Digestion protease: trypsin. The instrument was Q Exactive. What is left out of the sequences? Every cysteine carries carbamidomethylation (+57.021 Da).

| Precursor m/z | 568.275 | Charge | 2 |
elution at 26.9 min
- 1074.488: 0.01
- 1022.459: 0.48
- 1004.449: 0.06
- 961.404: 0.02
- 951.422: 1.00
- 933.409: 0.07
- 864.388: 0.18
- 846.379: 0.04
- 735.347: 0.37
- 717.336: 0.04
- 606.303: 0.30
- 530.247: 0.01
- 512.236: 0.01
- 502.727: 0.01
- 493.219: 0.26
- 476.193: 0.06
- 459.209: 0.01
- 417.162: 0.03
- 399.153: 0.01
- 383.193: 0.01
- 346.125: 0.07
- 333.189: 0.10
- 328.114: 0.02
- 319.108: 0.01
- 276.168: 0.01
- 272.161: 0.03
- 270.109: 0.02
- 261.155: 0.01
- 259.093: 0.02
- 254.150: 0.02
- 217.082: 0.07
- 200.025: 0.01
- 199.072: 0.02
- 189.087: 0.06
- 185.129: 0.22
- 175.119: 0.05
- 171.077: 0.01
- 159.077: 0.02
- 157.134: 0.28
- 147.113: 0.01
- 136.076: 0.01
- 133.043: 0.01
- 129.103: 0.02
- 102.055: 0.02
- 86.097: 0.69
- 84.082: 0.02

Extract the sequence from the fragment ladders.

The 2+ precursor ion, m/z 568.275, has neutral mass 1134.535 Da.

The y series is read from the C-terminus and starts from water plus a proton (19.018):
y1 175.119: +156.101 = R
y2 276.168: +101.049 = T
y3 333.189: +57.021 = G
y4 493.219: +160.030 = C(+57.02)
y5 606.303: +113.084 = L/I
y6 735.347: +129.044 = E
y7 864.388: +129.041 = E
y8 951.422: +87.034 = S
y9 1022.459: +71.037 = A
Last y ion to MH+: 113.08 = L/I

The b ladder begins at 1.007 (a proton) and is read from the N-terminus:
b2 185.129: +184.122 = a gap consistent with A + L/I
b3 272.161: +87.032 = S
b5 530.247: +258.086 = a mass that would fit E + E

IASEEICGTR, calculated mass 1134.534 Da, is the peptide that was matched. These steps cannot tell L from I.

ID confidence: 0.99
Assigned peaks:
ion	m/z
y1	175.119
y2	276.168
y3	333.189
y4	493.219
y5	606.303
y6	735.347
y7	864.388
y8	951.422
y9	1022.459
b2	185.129
b3	272.161
b5	530.247
y4-NH3	476.193
y6-H2O	717.336
y7-H2O	846.379
y8-H2O	933.409
y9-H2O	1004.449
y9-H2O(2+)	502.727
b3-H2O	254.150
b4-H2O	383.193
b5-H2O	512.236
a2	157.134
internal AS	159.077
internal SE-CO	189.087
internal SE-H2O	199.072
internal SE	217.082
internal EE	259.093
internal CGT	319.108
internal SEE-H2O	328.114
internal SEE	346.125
internal ASEE	417.162
internal SEEI	459.209
imm. L/I	86.097
imm. E	102.055
imm. C(cam)	133.043